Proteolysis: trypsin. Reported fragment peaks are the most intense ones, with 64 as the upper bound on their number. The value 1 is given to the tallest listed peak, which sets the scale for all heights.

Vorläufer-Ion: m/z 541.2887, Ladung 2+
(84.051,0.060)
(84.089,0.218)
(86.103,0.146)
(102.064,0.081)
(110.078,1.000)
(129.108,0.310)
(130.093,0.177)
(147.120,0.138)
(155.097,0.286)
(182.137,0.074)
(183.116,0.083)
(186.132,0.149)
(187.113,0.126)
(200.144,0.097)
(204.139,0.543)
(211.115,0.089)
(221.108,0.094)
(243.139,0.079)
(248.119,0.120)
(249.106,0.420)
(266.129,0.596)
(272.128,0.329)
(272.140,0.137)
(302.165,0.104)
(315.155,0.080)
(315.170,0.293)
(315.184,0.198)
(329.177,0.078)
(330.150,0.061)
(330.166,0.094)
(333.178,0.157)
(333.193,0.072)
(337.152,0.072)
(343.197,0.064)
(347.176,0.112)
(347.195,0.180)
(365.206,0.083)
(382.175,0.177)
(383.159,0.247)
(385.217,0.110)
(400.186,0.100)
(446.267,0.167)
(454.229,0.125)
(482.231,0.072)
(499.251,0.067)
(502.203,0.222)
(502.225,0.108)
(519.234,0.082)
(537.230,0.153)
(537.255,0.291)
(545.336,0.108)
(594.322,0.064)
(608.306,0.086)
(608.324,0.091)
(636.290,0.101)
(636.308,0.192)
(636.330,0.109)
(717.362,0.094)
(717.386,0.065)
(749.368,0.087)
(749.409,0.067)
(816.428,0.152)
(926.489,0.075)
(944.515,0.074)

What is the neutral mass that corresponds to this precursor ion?
Neutral mass: 1080.563 Da; formula: (m/z − 1.00728) × 2.

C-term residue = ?
Lysine, symbol K.

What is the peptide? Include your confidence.
1) HQVGDVLEGK [95%]

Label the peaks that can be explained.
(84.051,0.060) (?)
(84.089,0.218) (?)
(86.103,0.146) (?)
(102.064,0.081) (?)
(110.078,1.000) (?)
(129.108,0.310) (?)
(130.093,0.177) (?)
(147.120,0.138) (?)
(155.097,0.286) (?)
(182.137,0.074) (?)
(183.116,0.083) (?)
(186.132,0.149) (?)
(187.113,0.126) (y2-NH3)
(200.144,0.097) (?)
(204.139,0.543) (y2)
(211.115,0.089) (?)
(221.108,0.094) (?)
(243.139,0.079) (?)
(248.119,0.120) (b2-H2O)
(249.106,0.420) (?)
(266.129,0.596) (b2)
(272.128,0.329) (?)
(272.140,0.137) (?)
(302.165,0.104) (?)
(315.155,0.080) (?)
(315.170,0.293) (y3-H2O)
(315.184,0.198) (?)
(329.177,0.078) (?)
(330.150,0.061) (?)
(330.166,0.094) (?)
(333.178,0.157) (y3)
(333.193,0.072) (?)
(337.152,0.072) (?)
(343.197,0.064) (?)
(347.176,0.112) (?)
(347.195,0.180) (?)
(365.206,0.083) (?)
(382.175,0.177) (?)
(383.159,0.247) (?)
(385.217,0.110) (?)
(400.186,0.100) (?)
(446.267,0.167) (y4)
(454.229,0.125) (?)
(482.231,0.072) (?)
(499.251,0.067) (?)
(502.203,0.222) (?)
(502.225,0.108) (?)
(519.234,0.082) (b5-H2O)
(537.230,0.153) (?)
(537.255,0.291) (?)
(545.336,0.108) (y5)
(594.322,0.064) (?)
(608.306,0.086) (?)
(608.324,0.091) (?)
(636.290,0.101) (?)
(636.308,0.192) (?)
(636.330,0.109) (?)
(717.362,0.094) (?)
(717.386,0.065) (y7)
(749.368,0.087) (?)
(749.409,0.067) (b7)
(816.428,0.152) (?)
(926.489,0.075) (?)
(944.515,0.074) (y9)

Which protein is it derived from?
Small ribosomal subunit protein bS1 (rpsA, P56008, Helicobacter pylori), residues 373 to 382.

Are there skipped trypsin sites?
None.

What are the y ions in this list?
y2, y3, y4, y5, y7 and y9.

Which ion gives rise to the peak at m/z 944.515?
The identity of the m/z 944.515 peak is y9: the last 9 residues (QVGDVLEGK), charge 1+.